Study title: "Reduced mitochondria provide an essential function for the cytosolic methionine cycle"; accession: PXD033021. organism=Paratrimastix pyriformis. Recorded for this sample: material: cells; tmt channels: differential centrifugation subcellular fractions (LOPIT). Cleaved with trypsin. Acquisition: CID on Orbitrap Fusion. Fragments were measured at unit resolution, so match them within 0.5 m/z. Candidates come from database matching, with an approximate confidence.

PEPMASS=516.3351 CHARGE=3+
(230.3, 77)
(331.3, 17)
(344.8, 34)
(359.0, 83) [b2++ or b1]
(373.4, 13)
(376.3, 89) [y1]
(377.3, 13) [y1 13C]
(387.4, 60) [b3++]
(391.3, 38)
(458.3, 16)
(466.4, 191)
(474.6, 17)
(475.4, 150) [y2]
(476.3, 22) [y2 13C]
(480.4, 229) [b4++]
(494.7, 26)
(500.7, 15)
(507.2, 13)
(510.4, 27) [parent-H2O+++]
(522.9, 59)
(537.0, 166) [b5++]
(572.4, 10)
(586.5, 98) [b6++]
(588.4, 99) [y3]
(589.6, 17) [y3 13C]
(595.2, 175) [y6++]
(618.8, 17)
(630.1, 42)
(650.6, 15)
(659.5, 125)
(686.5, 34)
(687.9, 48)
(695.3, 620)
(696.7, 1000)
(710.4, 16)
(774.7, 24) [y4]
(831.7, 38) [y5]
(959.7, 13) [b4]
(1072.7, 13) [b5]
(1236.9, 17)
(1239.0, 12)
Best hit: [TMT6plex]-EK[TMT6plex]GWIVK[TMT6plex]
Certainty: high, 99%
Calculated monoisotopic mass: 1545.9851 Da; Explained intensity: 35%; Cleavages seen: 6 of 6; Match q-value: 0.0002; Measured neutral mass: 1545.983 Da